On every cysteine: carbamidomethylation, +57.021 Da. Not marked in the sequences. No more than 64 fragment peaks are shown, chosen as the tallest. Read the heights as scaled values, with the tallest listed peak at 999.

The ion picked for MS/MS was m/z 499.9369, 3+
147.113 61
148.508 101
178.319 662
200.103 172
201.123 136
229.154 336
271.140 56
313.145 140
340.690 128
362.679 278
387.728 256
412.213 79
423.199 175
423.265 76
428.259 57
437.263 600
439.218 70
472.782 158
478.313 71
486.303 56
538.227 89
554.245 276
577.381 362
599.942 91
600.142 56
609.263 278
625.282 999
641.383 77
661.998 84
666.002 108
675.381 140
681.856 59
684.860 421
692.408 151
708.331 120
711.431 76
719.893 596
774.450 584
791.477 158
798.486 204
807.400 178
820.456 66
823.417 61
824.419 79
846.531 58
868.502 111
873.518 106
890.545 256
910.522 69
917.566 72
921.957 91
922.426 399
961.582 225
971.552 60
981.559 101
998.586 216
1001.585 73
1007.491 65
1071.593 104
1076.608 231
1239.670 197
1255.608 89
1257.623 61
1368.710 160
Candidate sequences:
1. LLHPVDVVADYEK	firm
Calculated mass: 1496.7875 Da | Precursor mass error: +0.9 ppm | Matched intensity: 63% | Backbone bonds with an ion: 10 of 12 | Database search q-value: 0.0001 | Measured neutral mass: 1496.789 Da
Labelled peaks:
147.113 → y1
439.218 → y3
554.245 → y4
625.282 → y5
313.145 → y5 2+
362.679 → y6 2+
823.417 → y7
412.213 → y7 2+
423.199 → z3
538.227 → z4
609.263 → z5
708.331 → z6
807.400 → z7
922.426 → z8
1255.608 → z11
675.381 → b6
774.450 → b7
387.728 → b7 2+
873.518 → b8
437.263 → b8 2+
472.782 → b9 2+
478.313 → c4
577.381 → c5
692.408 → c6
791.477 → c7
890.545 → c8
961.582 → c9
1076.608 → c10
1239.670 → c11
1368.710 → c12
684.860 → c12 2+
428.259 → b8-H2O 2+

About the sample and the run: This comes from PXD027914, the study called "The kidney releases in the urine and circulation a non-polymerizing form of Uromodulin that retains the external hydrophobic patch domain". Experimental condition: organism: Homo sapiens; method: Orbitrap Fusion Lumos, trypsin digest, EThcD. Digestion was done with trypsin. Frag. method: EThcD.